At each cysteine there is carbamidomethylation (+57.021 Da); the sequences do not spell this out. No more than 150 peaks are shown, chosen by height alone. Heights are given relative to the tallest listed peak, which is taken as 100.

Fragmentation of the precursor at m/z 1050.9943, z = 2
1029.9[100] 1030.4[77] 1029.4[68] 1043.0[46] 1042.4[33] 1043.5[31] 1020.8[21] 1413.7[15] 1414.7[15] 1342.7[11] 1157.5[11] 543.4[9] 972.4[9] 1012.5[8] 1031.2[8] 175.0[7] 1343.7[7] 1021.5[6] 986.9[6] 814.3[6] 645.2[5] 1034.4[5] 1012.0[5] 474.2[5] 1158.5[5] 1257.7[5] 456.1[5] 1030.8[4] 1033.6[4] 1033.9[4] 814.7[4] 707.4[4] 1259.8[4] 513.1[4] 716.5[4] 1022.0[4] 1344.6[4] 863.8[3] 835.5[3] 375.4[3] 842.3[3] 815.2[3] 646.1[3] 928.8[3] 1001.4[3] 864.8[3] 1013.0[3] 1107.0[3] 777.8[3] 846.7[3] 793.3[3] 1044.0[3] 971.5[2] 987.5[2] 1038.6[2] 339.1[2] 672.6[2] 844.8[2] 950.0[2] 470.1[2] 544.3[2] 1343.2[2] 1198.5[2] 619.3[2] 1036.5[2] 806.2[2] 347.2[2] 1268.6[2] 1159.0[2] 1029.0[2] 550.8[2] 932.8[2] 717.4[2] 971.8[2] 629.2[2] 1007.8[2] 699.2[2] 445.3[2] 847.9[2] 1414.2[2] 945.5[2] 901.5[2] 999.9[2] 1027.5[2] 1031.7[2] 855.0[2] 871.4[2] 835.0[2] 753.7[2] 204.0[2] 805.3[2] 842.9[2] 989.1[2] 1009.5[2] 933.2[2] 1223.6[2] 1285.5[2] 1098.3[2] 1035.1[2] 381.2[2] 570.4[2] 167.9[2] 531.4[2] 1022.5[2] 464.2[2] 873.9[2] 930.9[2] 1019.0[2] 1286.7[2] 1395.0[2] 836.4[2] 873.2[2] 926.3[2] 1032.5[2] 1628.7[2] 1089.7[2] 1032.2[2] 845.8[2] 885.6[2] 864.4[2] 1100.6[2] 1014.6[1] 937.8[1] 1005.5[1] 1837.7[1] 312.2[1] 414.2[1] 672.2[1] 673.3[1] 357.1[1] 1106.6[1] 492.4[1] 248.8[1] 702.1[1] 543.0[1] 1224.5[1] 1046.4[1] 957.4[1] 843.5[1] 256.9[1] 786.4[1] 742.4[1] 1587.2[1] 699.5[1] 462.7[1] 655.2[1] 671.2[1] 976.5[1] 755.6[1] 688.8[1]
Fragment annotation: 1043.0 -> prec-NH3++, 1413.7 -> y13, 1342.7 -> y12, 1157.5 -> y10, 543.4 -> y5, 972.4 -> y8, 175.0 -> y1, 474.2 -> b5, 1158.5 -> y10 isotope, 707.4 -> y13++, 835.5 -> y7, 1001.4 -> b11, 544.3 -> y5 isotope, 347.2 -> a4, 1268.6 -> y11-NH3, 836.4 -> y7 isotope
Best match: SGTEVGR[Deamidated]AGKGQHYEGSSHR (confidence 55%) or SGTEVGRAGKGQ[Deamidated]HYEGSSHR (confidence 15%) or SGTEVGRAGKGQHYEGSSHR picked at isotope +1 (confidence 10%)
Neutral mass: 2099.974 Da

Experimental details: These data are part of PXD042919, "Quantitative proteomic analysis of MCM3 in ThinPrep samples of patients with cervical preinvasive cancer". Sample origin: Homo sapiens. The protein sample was treated with trypsin for digestion. Fragment tolerance: 0.5 m/z.